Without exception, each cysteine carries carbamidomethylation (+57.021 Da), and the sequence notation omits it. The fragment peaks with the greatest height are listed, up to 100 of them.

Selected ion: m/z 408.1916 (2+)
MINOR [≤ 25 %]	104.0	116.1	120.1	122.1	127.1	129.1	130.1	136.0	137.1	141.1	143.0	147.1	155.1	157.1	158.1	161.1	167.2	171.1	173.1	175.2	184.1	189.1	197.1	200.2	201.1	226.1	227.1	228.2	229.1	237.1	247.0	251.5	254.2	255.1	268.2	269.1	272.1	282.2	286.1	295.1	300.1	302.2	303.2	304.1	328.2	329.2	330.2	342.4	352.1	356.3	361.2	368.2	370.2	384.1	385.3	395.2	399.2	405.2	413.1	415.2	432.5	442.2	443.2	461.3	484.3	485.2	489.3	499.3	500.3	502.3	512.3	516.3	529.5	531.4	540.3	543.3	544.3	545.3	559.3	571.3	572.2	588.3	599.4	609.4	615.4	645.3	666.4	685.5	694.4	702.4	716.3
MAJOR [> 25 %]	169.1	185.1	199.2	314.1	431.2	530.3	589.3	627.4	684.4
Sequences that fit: {"MGPVMDR[+10.0083]": 0.99}
Monoisotopic mass: 814.3705 Da | Explained intensity: 48% | Protein match: Heterogeneous nuclear ribonucleoprotein M (HNRNPM, P52272) | Location: 544-550 | Taxon: Homo sapiens | Measured neutral mass: 814.369 Da
Annotation: 684.4 y6, 530.3 y4, 431.2 y3, 627.4 y5, 314.1 y5++, 185.1 y1, 286.1 b3, 413.1 y3-H2O, 300.1 y2, 666.4 y6-H2O, 282.2 y2-H2O, 161.1 a2, 167.2 y1-H2O, 189.1 b2, 516.3 b5, 609.4 y5-H2O, 385.3 b4, 531.4 y4 isotope, 685.5 y6 isotope, 268.2 b3-H2O, 171.1 b2-H2O

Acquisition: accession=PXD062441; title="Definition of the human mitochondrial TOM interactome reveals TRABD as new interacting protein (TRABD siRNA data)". Sample species: Homo sapiens. Experimental condition: strain: HEK293 Flp-In T-REx; material: whole cell lysate; medium: SILAC DMEM high glucose with 10% dialyzed FBS; time: 72 h after siRNA transfection; silac mix: TRABD siRNA versus non-targeting siRNA. Peptides were produced with trypsin as the protease. Spectra from Orbitrap Ascend, fragmentation method HCD. Low-resolution MS/MS; allow 0.5 m/z on fragment masses.